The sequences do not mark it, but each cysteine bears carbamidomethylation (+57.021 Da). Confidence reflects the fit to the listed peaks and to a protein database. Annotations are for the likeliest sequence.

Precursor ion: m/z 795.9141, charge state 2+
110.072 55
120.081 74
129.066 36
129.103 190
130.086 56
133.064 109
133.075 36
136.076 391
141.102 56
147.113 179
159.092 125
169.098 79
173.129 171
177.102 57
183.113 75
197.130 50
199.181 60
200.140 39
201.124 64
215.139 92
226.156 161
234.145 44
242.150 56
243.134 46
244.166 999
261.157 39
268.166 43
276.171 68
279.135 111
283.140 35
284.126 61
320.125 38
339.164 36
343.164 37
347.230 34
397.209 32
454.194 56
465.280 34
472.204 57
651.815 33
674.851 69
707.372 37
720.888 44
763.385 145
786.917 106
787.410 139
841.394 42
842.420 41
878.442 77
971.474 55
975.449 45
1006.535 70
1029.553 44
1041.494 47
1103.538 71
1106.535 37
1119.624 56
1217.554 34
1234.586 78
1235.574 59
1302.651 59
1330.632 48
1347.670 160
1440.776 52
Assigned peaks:
147.113 → y1 +K
244.166 → y2 +P
878.442 → y7
1006.535 → y8 +K
1119.624 → y9 +L
674.851 → y11++ +ND
243.134 → b2 +EL
472.204 → b4 +ND
842.420 → b7 +LKE
1103.538 → b9 +FN
1234.586 → b10 +M
1347.670 → b11 +I
129.103 → y1-H2O
130.086 → y1-NH3
226.156 → y2-H2O
339.164 → b3-H2O
454.194 → b4-H2O
1217.554 → b10-NH3
1330.632 → b11-NH3
215.139 → a2
343.164 → internal LND
120.081 → immonium F
Top hit: ELNDLKEFNMIPK
Confidence in the match: almost certain, 99%
Competing matches: none found
PTMs: none
Elemental formula: C71H115N17O22S
Mass error: +0.8 ppm
Intensity explained: 48%
Bonds covered: 9 of 12
Neutral mass: 1589.814 Da
Order not shown by the fragments: E1-L2, N3-D4, F8-N9

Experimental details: The analysed material came from Saccharomyces cerevisiae. The sample: treatment: anti-FLAG pull-down (bait Xrn1-FLAG); extract: SDS-PAGE in-gel tryptic digest. Protease: trypsin. The instrument was Q Exactive, and the fragmentation method was HCD.